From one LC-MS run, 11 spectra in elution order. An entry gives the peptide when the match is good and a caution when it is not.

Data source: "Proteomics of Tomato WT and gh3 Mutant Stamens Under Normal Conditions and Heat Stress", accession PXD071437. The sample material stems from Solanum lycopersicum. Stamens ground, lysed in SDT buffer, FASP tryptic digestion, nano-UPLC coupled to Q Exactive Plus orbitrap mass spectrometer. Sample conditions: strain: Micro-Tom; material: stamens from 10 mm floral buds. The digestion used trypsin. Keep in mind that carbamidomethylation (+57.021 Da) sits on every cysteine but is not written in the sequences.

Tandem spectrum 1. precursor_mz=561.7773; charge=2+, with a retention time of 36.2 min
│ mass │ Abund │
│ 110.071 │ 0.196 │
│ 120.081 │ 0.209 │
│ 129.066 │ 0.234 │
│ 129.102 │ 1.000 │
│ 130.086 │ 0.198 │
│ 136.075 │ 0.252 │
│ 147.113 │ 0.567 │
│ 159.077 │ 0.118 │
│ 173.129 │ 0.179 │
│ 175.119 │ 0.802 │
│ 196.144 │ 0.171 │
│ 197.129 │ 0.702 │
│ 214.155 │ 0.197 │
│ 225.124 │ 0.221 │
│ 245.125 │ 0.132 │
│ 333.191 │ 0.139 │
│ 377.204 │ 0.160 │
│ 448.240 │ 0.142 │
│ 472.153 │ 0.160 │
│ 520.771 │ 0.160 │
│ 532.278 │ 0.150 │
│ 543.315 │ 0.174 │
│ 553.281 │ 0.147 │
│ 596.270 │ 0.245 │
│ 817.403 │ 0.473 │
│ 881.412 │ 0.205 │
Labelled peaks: no ion series assigned
Best candidate: unidentified

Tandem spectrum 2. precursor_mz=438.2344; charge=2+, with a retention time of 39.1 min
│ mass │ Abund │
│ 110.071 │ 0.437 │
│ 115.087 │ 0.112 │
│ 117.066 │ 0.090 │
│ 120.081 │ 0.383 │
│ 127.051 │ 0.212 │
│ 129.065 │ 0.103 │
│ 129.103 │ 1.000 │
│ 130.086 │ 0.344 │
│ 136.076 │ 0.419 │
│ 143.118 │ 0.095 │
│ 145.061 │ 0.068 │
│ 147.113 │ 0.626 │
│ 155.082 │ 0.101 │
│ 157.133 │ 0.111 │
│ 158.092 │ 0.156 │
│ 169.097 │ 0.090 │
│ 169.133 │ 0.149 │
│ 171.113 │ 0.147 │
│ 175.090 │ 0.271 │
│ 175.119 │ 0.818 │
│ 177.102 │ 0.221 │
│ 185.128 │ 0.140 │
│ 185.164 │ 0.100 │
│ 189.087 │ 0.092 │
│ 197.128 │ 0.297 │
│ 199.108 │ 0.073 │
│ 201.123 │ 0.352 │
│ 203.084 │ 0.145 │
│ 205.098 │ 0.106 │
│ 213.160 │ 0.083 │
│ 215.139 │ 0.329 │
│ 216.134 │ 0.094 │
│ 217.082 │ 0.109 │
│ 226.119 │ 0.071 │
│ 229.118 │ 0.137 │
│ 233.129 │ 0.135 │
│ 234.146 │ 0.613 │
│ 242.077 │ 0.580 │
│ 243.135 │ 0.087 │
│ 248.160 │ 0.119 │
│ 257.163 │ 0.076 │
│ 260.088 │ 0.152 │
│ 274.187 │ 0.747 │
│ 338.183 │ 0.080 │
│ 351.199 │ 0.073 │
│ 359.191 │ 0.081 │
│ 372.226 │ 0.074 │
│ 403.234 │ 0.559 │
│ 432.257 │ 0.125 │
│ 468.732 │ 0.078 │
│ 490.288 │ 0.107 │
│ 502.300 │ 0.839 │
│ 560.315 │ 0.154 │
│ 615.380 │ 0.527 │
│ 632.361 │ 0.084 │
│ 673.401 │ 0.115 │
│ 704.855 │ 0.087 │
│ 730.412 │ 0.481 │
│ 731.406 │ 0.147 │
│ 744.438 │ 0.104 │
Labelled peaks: no ion series assigned
Best candidate: none found

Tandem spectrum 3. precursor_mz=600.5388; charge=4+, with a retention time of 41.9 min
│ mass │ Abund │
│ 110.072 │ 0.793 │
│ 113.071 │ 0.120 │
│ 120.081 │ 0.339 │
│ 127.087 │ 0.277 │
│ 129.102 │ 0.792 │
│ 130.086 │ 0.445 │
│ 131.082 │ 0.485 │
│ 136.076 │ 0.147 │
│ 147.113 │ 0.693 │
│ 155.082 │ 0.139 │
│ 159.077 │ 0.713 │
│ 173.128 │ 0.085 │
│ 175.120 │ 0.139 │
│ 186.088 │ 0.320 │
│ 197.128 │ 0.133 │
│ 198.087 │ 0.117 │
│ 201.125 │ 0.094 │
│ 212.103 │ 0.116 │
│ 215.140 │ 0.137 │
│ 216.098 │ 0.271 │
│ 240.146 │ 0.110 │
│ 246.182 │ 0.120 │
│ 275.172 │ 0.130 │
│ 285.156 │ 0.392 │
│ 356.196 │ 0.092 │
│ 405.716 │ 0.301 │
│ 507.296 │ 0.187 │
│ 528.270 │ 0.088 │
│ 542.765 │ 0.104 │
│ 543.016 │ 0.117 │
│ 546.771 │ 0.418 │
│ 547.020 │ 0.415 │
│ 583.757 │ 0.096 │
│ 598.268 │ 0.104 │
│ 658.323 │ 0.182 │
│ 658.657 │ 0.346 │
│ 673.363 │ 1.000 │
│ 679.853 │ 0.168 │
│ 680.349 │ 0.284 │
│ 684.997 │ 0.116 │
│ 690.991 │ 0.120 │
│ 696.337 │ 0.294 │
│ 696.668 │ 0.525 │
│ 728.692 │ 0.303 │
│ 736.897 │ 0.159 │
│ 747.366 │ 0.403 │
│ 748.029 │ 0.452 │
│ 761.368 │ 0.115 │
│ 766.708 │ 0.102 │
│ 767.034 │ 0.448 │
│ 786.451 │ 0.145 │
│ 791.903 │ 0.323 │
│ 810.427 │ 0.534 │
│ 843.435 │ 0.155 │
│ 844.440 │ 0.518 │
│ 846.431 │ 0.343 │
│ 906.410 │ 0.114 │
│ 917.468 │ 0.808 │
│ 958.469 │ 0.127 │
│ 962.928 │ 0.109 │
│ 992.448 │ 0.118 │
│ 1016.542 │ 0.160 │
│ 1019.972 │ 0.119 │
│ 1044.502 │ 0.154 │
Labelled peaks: y1 (147.113), y7 (673.363), y8 (810.427), y8²⁺ (405.716), y17²⁺ (958.469), y18³⁺ (658.323), y19³⁺ (696.337), y20³⁺ (728.692), y20⁴⁺ (546.771), y22³⁺ (766.708), b2 (159.077), b3 (216.098), y1-H2O (129.102), y1-NH3 (130.086), b3-H2O (198.087), b12-NH3²⁺ (598.268), a2 (131.082), internal GGP (212.103), internal NGL (285.156), immonium H (110.072), immonium F (120.081), y20⁴⁺ iso1 (547.020), y18³⁺ iso1 (658.657), y19³⁺ iso1 (696.668)
Best candidate: TGGPNGSIRNEEEFTHGANNGLK
P(correct): 90%
Precursor error: -0.0 ppm | Stretches of unproven order: S7-T15, G17-L22

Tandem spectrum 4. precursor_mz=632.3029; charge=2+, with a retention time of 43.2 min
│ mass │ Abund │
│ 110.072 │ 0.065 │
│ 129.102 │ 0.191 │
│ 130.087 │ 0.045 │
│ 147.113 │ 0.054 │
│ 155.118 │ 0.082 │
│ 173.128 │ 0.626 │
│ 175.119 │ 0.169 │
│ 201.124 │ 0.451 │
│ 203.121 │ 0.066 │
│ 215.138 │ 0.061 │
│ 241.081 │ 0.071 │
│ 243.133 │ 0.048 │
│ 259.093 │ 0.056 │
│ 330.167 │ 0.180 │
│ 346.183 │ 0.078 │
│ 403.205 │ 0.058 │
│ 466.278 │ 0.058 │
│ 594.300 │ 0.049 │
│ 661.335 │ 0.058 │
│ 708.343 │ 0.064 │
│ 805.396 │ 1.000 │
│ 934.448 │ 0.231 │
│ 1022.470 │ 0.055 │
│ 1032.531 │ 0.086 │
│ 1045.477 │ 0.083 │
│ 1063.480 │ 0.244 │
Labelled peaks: no ion series assigned
Best candidate: no peptide assigned

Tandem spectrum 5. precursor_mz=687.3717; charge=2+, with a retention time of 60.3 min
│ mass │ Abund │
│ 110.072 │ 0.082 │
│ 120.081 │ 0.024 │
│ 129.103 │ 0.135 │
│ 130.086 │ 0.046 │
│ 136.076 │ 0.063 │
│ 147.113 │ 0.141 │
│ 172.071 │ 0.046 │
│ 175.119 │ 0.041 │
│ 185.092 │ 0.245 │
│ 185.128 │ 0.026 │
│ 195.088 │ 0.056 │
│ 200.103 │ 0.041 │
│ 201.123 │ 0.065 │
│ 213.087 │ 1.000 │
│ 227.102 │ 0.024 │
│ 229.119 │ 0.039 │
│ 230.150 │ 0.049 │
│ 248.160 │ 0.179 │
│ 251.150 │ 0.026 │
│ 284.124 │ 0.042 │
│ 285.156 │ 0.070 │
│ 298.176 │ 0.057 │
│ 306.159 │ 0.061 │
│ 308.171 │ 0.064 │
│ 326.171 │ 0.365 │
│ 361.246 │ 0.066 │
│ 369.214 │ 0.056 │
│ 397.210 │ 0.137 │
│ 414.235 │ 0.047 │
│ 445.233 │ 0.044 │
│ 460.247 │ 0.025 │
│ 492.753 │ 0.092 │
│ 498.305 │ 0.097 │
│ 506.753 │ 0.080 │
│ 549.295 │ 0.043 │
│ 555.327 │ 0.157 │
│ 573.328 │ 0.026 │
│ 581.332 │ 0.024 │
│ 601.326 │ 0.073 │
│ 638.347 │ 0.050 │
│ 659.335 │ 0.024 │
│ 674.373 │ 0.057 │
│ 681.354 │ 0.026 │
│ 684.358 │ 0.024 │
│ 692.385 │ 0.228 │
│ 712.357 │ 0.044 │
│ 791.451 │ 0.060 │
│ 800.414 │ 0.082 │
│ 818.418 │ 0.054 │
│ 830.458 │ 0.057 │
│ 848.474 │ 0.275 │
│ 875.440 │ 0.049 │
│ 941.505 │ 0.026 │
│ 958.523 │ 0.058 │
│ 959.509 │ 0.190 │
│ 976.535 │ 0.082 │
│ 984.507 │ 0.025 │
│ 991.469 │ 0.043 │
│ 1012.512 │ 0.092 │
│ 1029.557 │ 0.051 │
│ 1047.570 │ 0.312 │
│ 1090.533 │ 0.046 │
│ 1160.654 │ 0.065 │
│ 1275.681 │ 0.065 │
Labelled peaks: no ion series assigned
Best candidate: no confident match

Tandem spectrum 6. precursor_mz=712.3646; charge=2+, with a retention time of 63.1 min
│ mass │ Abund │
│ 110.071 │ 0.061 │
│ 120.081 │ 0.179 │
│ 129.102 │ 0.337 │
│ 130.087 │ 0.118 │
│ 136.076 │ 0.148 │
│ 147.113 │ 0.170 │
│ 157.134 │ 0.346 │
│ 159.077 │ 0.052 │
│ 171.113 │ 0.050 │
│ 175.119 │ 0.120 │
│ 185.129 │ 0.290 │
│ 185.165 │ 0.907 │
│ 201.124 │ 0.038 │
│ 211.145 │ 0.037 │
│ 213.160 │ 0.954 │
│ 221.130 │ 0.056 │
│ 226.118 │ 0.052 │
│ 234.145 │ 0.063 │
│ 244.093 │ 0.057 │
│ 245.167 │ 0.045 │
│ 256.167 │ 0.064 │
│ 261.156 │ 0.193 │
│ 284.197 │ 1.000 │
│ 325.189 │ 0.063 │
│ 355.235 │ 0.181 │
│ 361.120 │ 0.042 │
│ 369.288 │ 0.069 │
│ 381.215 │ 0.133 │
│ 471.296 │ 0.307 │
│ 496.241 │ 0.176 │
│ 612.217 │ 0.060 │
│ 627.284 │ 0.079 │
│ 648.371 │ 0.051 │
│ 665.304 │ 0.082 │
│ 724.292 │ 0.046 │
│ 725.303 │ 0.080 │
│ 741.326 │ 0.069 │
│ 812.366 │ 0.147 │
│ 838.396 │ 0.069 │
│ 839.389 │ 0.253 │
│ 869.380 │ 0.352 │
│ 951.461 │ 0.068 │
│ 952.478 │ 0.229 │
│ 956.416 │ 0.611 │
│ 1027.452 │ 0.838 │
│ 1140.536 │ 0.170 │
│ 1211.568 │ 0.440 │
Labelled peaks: y1 (175.119), y8 (1027.452), y9 (1140.536), y10 (1211.568), b2 (213.160), b3 (284.197), a2 (185.165), internal IA-CO (157.134), internal IA (185.129), internal EN (244.093), immonium F (120.081)
Best candidate: VIALDFSENM[Oxidation]LR
P(correct): 55%

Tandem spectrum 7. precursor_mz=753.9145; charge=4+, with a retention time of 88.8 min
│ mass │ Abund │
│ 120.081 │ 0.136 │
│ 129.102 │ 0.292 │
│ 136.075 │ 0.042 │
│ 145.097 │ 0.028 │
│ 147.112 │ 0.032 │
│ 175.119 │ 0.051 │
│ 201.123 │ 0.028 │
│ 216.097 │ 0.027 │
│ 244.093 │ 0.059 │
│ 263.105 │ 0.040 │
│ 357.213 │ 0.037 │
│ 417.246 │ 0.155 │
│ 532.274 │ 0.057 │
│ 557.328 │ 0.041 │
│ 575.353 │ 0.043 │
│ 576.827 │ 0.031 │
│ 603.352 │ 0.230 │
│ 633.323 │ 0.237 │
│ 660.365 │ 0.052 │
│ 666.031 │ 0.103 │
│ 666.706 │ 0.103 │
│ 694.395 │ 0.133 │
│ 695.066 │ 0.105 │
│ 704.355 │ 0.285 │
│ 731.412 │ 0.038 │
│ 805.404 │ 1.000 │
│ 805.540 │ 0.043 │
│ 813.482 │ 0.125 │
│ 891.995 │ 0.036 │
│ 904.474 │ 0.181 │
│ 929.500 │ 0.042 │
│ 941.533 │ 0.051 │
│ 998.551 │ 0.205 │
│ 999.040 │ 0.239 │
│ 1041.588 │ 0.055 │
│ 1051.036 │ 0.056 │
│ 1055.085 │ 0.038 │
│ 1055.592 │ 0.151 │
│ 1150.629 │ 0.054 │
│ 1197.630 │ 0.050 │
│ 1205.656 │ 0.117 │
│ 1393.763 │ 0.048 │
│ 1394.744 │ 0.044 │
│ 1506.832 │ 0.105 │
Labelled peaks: no ion series assigned
Best candidate: none found

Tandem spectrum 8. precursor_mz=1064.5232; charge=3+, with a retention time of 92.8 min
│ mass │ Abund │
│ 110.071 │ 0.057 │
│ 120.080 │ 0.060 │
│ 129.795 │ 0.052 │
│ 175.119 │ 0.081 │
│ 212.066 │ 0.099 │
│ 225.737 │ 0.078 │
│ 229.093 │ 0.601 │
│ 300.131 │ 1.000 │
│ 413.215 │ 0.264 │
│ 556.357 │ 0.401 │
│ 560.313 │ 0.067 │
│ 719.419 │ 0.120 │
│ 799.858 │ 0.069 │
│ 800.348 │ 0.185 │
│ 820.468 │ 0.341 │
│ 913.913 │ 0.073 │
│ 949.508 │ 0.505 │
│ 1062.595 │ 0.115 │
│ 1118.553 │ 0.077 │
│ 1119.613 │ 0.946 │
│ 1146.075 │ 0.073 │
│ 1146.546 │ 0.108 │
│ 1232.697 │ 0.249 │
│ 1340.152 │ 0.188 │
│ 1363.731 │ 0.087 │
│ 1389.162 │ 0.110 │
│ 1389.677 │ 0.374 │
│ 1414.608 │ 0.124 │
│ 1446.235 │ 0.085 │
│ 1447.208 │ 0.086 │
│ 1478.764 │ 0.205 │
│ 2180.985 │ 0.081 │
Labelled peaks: no ion series assigned
Best candidate: no peptide assigned

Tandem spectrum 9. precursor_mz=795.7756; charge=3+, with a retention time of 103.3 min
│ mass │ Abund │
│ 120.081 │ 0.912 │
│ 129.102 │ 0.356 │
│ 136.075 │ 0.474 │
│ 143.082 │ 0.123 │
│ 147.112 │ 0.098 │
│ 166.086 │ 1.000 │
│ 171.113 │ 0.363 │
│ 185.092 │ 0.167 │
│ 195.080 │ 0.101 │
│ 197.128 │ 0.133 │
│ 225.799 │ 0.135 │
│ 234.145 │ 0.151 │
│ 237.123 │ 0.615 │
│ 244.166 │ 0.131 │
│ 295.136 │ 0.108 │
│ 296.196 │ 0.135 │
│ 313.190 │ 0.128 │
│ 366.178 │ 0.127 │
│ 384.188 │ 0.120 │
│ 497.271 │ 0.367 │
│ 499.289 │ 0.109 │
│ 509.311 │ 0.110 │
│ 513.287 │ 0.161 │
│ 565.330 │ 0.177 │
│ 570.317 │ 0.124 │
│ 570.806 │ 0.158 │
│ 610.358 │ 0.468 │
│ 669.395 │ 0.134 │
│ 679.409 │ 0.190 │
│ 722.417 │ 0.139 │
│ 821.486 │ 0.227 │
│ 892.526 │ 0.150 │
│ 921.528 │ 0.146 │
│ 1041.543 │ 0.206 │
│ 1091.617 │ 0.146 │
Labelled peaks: no ion series assigned
Best candidate: no reliable match

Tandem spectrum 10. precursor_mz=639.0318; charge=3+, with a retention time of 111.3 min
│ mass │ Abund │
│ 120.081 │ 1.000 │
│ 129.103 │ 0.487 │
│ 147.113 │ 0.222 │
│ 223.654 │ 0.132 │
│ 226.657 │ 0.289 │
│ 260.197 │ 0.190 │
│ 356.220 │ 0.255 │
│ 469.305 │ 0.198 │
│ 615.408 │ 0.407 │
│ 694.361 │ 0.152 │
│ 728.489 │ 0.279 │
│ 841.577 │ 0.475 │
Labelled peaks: y1 (147.113), y2 (260.197), y5 (615.408), y6 (728.489), y7 (841.577), y1-H2O (129.103), internal EIL (356.220), internal ILEL (469.305), immonium F (120.081)
Best candidate: LKDPDTQFEILELLLK
P(correct): 90%
Precursor error: +1.1 ppm | Protein match: Pulmonary surfactant-associated protein B (LOC101253930, A0A3Q7I0I0) | Stretches of unproven order: L1-E9, E12-L14

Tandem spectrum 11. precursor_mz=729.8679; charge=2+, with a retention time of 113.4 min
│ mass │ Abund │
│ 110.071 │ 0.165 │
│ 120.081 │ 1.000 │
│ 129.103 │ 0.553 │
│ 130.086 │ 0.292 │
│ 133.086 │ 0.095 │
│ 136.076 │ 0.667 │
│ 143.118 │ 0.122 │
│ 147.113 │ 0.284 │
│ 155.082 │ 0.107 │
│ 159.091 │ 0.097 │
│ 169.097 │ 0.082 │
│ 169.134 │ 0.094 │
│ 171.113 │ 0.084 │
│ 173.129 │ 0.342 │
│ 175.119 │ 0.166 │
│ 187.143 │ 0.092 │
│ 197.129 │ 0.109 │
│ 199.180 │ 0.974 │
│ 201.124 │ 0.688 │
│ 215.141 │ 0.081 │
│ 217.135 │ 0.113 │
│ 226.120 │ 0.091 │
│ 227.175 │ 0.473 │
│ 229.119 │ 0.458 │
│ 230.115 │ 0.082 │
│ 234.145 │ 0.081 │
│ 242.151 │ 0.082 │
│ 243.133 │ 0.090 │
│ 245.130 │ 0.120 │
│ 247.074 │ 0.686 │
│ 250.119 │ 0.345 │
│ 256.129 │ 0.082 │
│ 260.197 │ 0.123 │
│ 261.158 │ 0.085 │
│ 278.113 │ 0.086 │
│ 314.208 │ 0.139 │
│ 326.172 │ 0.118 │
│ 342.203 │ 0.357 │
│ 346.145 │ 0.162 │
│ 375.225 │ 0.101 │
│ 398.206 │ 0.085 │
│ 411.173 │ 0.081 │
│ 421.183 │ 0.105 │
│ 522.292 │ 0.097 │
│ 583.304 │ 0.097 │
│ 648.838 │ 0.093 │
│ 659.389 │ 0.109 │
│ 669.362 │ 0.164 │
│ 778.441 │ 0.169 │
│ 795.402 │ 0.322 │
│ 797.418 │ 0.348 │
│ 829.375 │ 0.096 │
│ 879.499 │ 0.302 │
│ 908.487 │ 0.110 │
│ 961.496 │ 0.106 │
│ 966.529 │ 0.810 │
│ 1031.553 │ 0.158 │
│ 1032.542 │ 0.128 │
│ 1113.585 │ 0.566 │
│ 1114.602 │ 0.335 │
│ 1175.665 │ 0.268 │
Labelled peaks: y1 (175.119), y6 (778.441), y7 (879.499), y8 (966.529), y9 (1113.585), b2 (247.074), b3 (346.145), immonium F (120.081)
Best candidate: MDVFSTFTELLR
P(correct): 95%
Precursor error: -0.8 ppm | Protein match: Cullin-associated NEDD8-dissociated protein 1 (A0A3Q7F9Q3) | Stretches of unproven order: M1-D2, F7-L11